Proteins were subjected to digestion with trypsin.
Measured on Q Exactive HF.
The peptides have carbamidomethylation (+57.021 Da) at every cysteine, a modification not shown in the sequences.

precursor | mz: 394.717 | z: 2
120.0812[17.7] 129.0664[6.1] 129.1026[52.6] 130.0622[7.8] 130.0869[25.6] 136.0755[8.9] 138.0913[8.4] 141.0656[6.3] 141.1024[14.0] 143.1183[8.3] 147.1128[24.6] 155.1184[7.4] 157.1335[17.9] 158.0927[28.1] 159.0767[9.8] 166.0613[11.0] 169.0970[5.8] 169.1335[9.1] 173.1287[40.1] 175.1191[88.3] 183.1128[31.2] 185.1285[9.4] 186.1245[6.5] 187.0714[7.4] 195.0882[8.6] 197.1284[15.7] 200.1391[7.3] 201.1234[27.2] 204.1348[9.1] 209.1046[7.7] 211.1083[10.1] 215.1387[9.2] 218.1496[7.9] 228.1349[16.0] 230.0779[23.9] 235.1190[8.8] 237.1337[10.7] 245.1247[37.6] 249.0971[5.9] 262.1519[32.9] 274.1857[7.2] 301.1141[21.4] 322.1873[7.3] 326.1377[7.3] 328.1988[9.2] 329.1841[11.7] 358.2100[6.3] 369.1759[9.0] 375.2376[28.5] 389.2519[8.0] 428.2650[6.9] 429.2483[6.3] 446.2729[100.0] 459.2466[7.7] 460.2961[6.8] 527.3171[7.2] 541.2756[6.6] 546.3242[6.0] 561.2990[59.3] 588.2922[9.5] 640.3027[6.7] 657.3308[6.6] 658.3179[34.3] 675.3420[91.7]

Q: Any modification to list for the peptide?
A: No, none.

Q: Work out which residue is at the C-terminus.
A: R, arginine.

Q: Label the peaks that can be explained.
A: 175.12 y1 +R; 262.15 y2 +S; 375.24 y3 +L; 446.27 y4 +A; 561.30 y5 +D; 675.34 y6 +N; 228.13 b2 +IN; 158.09 y1-NH3; 245.12 y2-NH3; 358.21 y3-NH3; 428.27 y4-H2O; 429.25 y4-NH3; 657.33 y6-H2O; 658.32 y6-NH3; 211.11 b2-NH3; 326.14 b3-NH3; 200.14 a2; 157.13 internal AL-CO; 159.08 internal DA-CO; 173.13 internal LS-CO; 183.11 internal LS-H2O; 185.13 internal AL; 187.07 internal DA; 201.12 internal LS; 230.08 internal ND; 301.11 internal NDA

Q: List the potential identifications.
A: INDALSR
How sure: confident, 99%